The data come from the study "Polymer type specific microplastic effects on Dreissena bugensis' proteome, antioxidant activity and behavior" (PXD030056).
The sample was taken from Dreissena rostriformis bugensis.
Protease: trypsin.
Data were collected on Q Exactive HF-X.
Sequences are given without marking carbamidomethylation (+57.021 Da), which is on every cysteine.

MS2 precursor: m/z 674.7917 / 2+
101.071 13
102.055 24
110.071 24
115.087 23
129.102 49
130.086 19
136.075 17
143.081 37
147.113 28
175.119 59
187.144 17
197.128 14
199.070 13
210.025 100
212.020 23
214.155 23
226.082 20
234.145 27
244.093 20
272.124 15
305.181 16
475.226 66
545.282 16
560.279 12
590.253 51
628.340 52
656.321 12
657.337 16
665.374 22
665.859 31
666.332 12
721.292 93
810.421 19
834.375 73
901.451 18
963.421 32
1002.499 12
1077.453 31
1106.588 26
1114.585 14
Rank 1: AAENELMDANDR [99%]
PTMs: none; Chemical formula: C52H85N17O23S; Monoisotopic mass: 1347.5725 Da; Mass error: -2.7 ppm; Observed mass: 1347.569 Da; Order not fixed by the main ion series: A9-D11
Peak identities: 175.12 (y1) | 475.23 (y4) | 590.25 (y5) | 721.29 (y6) | 834.38 (y7) | 963.42 (y8) | 1077.45 (y9) | 143.08 (b2) | 272.12 (b3) | 115.09 (a2) | 226.08 (EN-H2O internal) | 244.09 (EN internal) | 102.06 (immonium E)